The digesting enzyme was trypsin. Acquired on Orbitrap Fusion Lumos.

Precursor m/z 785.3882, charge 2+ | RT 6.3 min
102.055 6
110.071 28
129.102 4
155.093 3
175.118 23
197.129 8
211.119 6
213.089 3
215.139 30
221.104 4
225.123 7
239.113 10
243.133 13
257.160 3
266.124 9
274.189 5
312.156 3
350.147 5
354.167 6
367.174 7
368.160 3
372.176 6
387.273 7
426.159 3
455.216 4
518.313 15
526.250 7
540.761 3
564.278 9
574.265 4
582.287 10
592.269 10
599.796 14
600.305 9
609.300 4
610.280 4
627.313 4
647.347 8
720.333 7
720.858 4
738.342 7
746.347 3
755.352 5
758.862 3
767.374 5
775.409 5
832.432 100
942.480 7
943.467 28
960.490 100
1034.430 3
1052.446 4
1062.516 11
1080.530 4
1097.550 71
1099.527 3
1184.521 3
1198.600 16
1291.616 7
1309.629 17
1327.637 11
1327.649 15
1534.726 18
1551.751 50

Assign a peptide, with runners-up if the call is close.
EIETHQGQEMLVR (confidence 99%)

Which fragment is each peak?
102.055 a1; 110.071 immonium H; 175.118 y1; 211.119 int. TH-CO; 215.139 a2; 221.104 int. TH-H2O; 225.123 b2-H2O; 239.113 int. TH; 243.133 b2; 257.160 y2-NH3; 266.124 int. HQ; 274.189 y2; 354.167 b3-H2O; 367.174 int. THQ; 372.176 b3; 387.273 y3; 455.216 b4-H2O; 518.313 y4; 540.761 y9-NH3^2; 582.287 a5; 592.269 b5-H2O; 599.796 y10^2; 610.280 b5; 647.347 y5; 720.333 b6-H2O; 720.858 y12^2; 738.342 b6; 775.409 y6; 832.432 y7; 942.480 y8-H2O; 943.467 y8-NH3; 960.490 y8; 1052.446 b9; 1080.530 y9-NH3; 1097.550 y9; 1198.600 y10; 1309.629 y11-H2O; 1327.637 y11

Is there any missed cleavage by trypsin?
It has none.